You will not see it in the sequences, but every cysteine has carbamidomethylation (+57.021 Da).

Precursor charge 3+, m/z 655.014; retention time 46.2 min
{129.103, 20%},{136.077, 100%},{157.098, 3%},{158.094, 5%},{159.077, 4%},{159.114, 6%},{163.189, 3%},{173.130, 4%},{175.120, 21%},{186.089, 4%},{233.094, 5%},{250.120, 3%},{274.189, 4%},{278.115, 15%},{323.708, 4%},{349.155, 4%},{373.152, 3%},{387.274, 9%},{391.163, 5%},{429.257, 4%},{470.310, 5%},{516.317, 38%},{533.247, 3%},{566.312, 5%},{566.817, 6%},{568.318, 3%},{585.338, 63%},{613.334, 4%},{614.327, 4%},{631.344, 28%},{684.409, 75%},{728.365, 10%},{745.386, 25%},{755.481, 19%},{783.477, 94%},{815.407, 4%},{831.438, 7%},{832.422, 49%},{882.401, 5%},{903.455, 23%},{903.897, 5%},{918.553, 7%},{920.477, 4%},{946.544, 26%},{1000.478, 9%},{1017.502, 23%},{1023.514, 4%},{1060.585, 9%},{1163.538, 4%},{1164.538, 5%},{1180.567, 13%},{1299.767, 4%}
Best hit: SRIIDVVYNASNN(deam)ELVR
Est. probability: 98%
Mods: deamidation on N13
Elemental formula: C84H139N25O29
Intensity explained: 87%
Backbone bonds with an ion: 13 of 16
Order taken from the database: S1-I4
What each peak is: 175.120: y1, 274.189: y2, 387.274: y3, 516.317: y4, 631.344: y5, 745.386: y6, 832.422: y7, 903.455: y8, 1017.502: y9, 1180.567: y10, 470.310: b4, 585.338: b5, 684.409: b6, 783.477: b7, 946.544: b8, 1060.585: b9, 566.312: b10^2+, 158.094: y1-NH3, 613.334: y5-H2O, 728.365: y6-NH3, 1000.478: y9-NH3, 1163.538: y10-NH3, 568.318: b5-NH3, 755.481: a7, 159.077: internal-AS, 186.089: internal-NA, 250.120: internal-YN-CO, 278.115: internal-YN, 349.155: internal-YNA, 136.077: imm(Y), 566.817: b10^2+ isotope, 1164.538: y10-NH3 isotope

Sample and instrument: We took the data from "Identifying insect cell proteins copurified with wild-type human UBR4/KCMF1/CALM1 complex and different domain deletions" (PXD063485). The sample was taken from Trichoplusia ni. The sample: strain: High Five cells; material: purified recombinant human UBR4/KCMF1/CALM1 complex with copurified insect proteins; extract: HisTrap affinity and size-exclusion purification. Peptides were produced with trypsin as the protease. How were the spectra acquired? On Orbitrap Exploris 480, using HCD.